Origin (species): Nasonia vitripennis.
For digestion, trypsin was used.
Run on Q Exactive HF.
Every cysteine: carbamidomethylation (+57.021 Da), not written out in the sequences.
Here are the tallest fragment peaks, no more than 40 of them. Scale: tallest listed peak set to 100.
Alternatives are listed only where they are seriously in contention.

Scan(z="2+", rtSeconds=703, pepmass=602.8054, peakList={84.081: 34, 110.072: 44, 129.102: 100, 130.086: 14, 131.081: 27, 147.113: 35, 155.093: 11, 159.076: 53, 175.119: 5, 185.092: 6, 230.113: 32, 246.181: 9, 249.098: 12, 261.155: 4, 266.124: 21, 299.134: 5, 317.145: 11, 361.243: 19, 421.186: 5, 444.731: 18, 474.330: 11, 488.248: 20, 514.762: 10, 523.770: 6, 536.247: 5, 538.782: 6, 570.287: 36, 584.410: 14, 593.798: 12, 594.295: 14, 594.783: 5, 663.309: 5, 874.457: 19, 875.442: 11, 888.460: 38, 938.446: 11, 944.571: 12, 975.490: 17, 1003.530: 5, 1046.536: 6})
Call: SAASPKLECNK
Conf.: 99%
Modifications: only the fixed ones; Intensity explained: 65%; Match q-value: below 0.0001; Protein match: Fascin-like domain-containing protein (100120455, A0A7M7G902); Protein's organism: Nasonia vitripennis; Neutral mass: 1203.596 Da; Order not shown by the fragments: S1-A2, P5-K6, L7-E8
Ion assignments:
mz,ion
129.102,y1-H2O+
159.076,b2+
888.460,y7+
147.113,y1+
84.081,imm K-NH3
230.113,b3+
131.081,a2+
488.248,y8++
444.731,y7++
975.490,y8+
594.295,prec-NH3++
130.086,y1-NH3+
593.798,prec-H2O++
317.145,b4+
514.762,y9-H2O++
1046.536,y9+
185.092,int SP
523.770,y9++
421.186,y3+
299.134,b4-H2O+
663.309,y5+
261.155,y2+